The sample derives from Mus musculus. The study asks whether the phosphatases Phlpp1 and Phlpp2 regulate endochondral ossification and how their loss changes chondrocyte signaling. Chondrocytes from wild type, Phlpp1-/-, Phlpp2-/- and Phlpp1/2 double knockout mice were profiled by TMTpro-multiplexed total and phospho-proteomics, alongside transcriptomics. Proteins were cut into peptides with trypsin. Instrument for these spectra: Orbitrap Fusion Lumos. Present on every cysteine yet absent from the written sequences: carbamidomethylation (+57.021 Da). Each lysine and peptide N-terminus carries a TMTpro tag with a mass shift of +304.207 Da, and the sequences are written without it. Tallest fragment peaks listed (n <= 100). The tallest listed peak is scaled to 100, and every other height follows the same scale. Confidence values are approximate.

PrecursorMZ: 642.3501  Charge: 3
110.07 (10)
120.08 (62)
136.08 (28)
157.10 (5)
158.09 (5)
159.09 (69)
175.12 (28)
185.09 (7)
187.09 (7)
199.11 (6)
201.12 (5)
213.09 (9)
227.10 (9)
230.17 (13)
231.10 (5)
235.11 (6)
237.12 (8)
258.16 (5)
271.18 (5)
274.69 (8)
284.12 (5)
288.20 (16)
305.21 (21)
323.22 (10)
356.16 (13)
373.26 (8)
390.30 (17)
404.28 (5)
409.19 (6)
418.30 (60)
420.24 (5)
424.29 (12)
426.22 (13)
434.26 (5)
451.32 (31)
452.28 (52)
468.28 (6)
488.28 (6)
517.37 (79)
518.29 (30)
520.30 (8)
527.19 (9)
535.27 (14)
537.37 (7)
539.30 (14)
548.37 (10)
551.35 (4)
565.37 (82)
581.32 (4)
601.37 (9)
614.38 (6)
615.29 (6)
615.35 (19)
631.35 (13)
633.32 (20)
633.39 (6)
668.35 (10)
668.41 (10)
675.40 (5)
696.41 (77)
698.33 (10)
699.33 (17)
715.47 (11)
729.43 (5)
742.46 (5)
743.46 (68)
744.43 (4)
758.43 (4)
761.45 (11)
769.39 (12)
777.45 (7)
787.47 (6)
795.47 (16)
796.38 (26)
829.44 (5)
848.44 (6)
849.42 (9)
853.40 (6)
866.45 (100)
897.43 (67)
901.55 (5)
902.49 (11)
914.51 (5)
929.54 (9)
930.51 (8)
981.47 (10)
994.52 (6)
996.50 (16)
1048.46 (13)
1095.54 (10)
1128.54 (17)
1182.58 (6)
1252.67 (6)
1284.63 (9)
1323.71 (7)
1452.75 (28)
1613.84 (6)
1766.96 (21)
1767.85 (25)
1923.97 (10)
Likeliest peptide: IVPEWVTYDTEIR, probability 99%
Mods: only the fixed ones | Monoisotopic mass: 1924.0267 Da | Error: +0.9 ppm | Protein: UDP-glucose:glycoprotein glucosyltransferase 1 (Uggt2, E9Q4X2) | Measured neutral mass: 1924.028 Da
Annotated peaks: 175.12 -> y(1) +R, 288.20 -> y(2) +I, 518.29 -> y(4) +TE, 633.32 -> y(5) +D, 796.38 -> y(6) +Y, 897.43 -> y(7) +T, 996.50 -> y(8) +V, 1182.58 -> y(9) +W, 418.30 -> b(1) +I, 517.37 -> b(2) +V, 743.46 -> b(4) +PE, 929.54 -> b(5) +W, 158.09 -> y(1)-17, 271.18 -> y(2)-17, 390.30 -> a(1), 715.47 -> a(4), 901.55 -> a(5), 136.08 -> immonium Y, 159.09 -> immonium W, 305.21 -> cleaved tag